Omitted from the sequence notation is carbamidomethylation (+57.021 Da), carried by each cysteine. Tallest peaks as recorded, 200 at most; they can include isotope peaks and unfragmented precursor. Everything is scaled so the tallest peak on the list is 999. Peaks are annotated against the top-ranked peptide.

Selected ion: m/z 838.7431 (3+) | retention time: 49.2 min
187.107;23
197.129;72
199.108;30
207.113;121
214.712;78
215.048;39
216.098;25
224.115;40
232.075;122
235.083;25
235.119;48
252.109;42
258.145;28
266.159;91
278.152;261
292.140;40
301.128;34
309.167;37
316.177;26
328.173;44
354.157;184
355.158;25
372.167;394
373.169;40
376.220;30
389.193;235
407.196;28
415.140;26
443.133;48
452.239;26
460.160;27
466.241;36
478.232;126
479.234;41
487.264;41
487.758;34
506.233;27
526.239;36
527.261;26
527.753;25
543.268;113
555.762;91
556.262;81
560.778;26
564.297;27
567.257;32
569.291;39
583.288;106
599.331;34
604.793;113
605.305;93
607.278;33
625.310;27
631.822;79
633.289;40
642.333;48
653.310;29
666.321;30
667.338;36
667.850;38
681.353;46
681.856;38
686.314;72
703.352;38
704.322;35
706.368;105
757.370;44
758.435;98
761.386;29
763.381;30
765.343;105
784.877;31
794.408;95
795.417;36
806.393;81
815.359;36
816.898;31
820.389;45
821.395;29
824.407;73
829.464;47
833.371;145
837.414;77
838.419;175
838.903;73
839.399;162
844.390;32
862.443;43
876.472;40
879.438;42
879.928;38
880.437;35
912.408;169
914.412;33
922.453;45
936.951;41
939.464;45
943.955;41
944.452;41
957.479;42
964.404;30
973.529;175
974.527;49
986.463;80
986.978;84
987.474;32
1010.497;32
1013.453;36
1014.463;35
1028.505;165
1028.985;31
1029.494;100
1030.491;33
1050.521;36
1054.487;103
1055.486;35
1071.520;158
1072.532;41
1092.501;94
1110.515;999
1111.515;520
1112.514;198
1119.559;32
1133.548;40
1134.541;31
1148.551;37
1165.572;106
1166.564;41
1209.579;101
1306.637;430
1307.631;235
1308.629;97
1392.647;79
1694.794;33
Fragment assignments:
m/z 278.152: y2
m/z 407.196: y3
m/z 478.232: y4
m/z 607.278: y5
m/z 765.343: y7
m/z 912.408: y8
m/z 1013.453: y9
m/z 1110.515: y10
m/z 555.762: y10²⁺
m/z 1209.579: y11
m/z 605.305: y11²⁺
m/z 1306.637: y12
m/z 879.438: y16²⁺
m/z 936.951: y17²⁺
m/z 986.463: y18²⁺
m/z 372.167: b3
m/z 543.268: b4
m/z 642.333: b5
m/z 757.370: b6
m/z 844.390: b7
m/z 957.479: b8
m/z 1071.520: b9
m/z 604.793: b10²⁺
m/z 653.310: b11²⁺
m/z 389.193: y3-H2O
m/z 1092.501: y10-H2O
m/z 354.157: b3-H2O
m/z 526.239: b4-NH3
m/z 625.310: b5-NH3
m/z 939.464: b8-H2O
m/z 1054.487: b9-NH3
m/z 527.261: b9-H2O²⁺
m/z 527.753: b9-NH3²⁺
m/z 1010.497: b18-NH3²⁺
m/z 207.113: a2
m/z 197.129: internal PV
m/z 199.108: internal PT
m/z 224.115: internal NH-CO
m/z 235.119: internal HP
m/z 252.109: internal NH
m/z 301.128: internal YH
m/z 309.167: internal HK(carb)
m/z 633.289: internal PTFGTE
m/z 355.158: b3-H2O iso1
m/z 373.169: b3 iso1
m/z 479.234: y4 iso1
m/z 556.262: y10²⁺ iso1
m/z 1014.463: y9 iso1
m/z 1055.486: b9-NH3 iso1
m/z 1072.532: b9 iso1
m/z 1111.515: y10 iso1
m/z 1112.514: y10 iso2
m/z 1307.631: y12 iso1
m/z 1308.629: y12 iso2
Sequence: AYHK(carb)VDSINHPVPTFGTEAEMK, probability 90%
Modifications: carbamylation on K4 | Molecular formula: C111H168N30O35S | Calculated monoisotopic mass: 2513.2009 Da | Mass error: +2.6 ppm | Matched intensity: 59% | Backbone bonds with an ion: 17 of 21 | Protein's organism: Dreissena polymorpha

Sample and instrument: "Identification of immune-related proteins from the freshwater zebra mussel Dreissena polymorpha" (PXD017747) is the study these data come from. Sampled organism(s): Dreissena polymorpha. Digest: trypsin. Acquisition was done on Q Exactive HF.